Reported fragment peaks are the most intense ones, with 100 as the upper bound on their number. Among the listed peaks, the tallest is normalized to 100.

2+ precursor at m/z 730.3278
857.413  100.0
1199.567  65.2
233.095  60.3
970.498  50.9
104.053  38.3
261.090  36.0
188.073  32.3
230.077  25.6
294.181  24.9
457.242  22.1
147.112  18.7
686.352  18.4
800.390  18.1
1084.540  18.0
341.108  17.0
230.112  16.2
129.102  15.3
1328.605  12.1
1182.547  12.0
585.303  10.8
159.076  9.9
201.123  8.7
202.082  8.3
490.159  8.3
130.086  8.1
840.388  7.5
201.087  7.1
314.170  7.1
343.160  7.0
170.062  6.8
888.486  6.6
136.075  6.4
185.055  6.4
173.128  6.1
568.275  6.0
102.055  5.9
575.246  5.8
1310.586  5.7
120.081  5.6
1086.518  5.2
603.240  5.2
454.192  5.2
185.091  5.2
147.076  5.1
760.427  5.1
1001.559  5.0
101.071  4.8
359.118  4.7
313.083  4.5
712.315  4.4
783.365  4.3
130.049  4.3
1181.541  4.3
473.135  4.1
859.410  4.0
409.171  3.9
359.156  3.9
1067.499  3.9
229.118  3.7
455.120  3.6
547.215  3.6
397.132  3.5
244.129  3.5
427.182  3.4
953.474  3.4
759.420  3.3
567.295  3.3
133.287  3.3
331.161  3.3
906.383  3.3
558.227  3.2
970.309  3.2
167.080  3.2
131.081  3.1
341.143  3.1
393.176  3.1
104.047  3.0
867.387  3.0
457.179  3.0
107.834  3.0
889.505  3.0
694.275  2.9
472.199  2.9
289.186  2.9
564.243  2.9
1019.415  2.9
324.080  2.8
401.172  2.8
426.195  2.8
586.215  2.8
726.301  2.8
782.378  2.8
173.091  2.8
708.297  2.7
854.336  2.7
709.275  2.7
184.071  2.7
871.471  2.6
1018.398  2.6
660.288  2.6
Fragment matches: {"147.112": "y1 +K", "294.181": "y2 +F", "457.242": "y3 +Y", "585.303": "y4 +Q", "686.352": "y5 +T", "800.390": "y6 +N", "857.413": "y7 +G", "970.498": "y8 +L", "1084.540": "y9 +N", "1199.567": "y10 +N[Deamidated]", "1328.605": "y11 +E", "261.090": "b2 +ME", "490.159": "b4 +N[Deamidated]N", "603.240": "b5 +L", "129.102": "y1-H2O", "130.086": "y1-NH3", "567.295": "y4-H2O", "568.275": "y4-NH3", "782.378": "y6-H2O", "783.365": "y6-NH3", "840.388": "y7-NH3", "953.474": "y8-NH3", "1182.547": "y10-NH3", "1310.586": "y11-H2O", "473.135": "b4-NH3", "586.215": "b5-NH3", "233.095": "a2", "575.246": "a5", "202.082": "N[Deamidated]N-CO internal", "230.077": "N[Deamidated]N internal", "230.112": "TQ internal", "341.108": "EN[Deamidated]N-H2O internal", "343.160": "N[Deamidated]NL internal", "359.118": "EN[Deamidated]N internal", "393.176": "TQY internal", "472.199": "EN[Deamidated]NL internal", "101.071": "imm(Q)", "102.055": "imm(E)", "104.053": "imm(M)", "120.081": "imm(F)", "136.075": "imm(Y)"}
Assignment: MEN[Deamidated]NLGNTQYFK
Chance of being right: 98%
Mods: deamidation on N3
Theoretical neutral mass: 1458.6449 Da
Matched intensity: 72%
Bonds covered: 11 of 11
From protein: UPF0297 protein GXM18_20580 (GXM18_20580, A0ABX6JEF4)
Species: Blautia producta
Precursor neutral mass: 1458.641 Da
Residues the ladder does not order: none

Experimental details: The sample material stems from Blautia producta ATCC 27340 = DSM 2950. Recorded for this sample: strain: DSM 2950; genome: CP039126; material: cells; time: exponential phase; medium: YCFA; extract: low-molecular-weight fraction, basic depletion (ACN/TEAB). Cleaved with trypsin. Fragmented using HCD.